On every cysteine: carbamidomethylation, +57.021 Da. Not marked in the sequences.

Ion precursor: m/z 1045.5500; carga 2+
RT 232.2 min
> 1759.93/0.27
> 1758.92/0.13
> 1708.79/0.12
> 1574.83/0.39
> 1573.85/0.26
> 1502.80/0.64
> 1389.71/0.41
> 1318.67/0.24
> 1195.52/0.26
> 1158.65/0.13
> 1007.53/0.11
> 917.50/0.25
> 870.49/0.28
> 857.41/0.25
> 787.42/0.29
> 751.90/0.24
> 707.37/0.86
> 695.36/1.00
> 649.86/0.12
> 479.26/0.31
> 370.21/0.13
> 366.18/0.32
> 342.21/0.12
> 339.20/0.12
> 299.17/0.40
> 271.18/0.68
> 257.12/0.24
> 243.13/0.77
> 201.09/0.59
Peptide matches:
  EVHILDPIQLCALAGGAIEA, 99%
Molecular formula: C92H152N24O29S | Bond coverage: 10 of 19 | Neutral mass: 2089.085 Da
Ion assignments: 201.09 -> y(2)-H2O, 243.13 -> int IE, 257.12 -> int AGGA, 299.17 -> int LAGG, 339.20 -> int PIQ, 366.18 -> b(3), 479.26 -> b(4), 695.36 -> b(12)++, 707.37 -> b(6), 751.90 -> b(13)++, 787.42 -> b(14)++, 917.50 -> b(8), 1158.65 -> b(10), 1318.67 -> b(11), 1389.71 -> b(12), 1502.80 -> b(13), 1573.85 -> b(14), 1758.92 -> b(17), 1759.93 -> b(17) isotope

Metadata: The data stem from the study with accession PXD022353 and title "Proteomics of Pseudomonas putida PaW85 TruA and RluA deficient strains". Species sampled: Pseudomonas putida KT2440. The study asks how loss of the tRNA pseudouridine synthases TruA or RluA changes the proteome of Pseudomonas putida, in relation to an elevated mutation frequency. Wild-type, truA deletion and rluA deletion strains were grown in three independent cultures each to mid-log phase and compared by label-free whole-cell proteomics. Proteolytic enzyme: trypsin. Instrument | LTQ Orbitrap XL.